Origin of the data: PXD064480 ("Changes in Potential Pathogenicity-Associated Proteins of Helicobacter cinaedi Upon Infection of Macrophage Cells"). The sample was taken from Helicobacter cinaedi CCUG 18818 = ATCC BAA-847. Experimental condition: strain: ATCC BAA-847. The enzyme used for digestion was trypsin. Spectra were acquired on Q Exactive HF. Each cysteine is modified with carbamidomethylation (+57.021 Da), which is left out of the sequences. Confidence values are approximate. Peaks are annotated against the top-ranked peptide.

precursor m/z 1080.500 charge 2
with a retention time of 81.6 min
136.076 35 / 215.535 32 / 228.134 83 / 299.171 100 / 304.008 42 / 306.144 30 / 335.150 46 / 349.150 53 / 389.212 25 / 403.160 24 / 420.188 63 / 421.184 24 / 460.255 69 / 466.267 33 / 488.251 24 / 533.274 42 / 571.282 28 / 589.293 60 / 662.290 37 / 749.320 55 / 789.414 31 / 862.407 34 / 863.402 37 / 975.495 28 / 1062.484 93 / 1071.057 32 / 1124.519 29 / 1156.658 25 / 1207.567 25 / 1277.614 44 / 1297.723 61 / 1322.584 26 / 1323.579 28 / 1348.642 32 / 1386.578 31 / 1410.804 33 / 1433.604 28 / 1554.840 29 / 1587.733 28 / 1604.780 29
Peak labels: 389.212: y3+, 460.255: y4+, 589.293: y5+, 789.414: y7+, 1124.519: y10+, 1386.578: y12+, 228.134: b2+, 299.171: b3+, 533.274: b5+, 571.282: y5-H2O+, 1322.584: y12-CH4SO+, 749.320: y13-NH3++, 306.144: int AYA, 349.150: int NAY, 420.188: int NAYA, 136.076: imm(Y), 1323.579: y12-CH4SO+ 13C
Hits:
1) INAYALQDM[Oxidation]GYDTVEANQK - 0.99
Elemental formula: C92H142N24O34S
Intensity explained: 49%
Bonds covered: 9 of 18
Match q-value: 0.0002
Protein's organism: Helicobacter cinaedi
Measured neutral mass: 2158.985 Da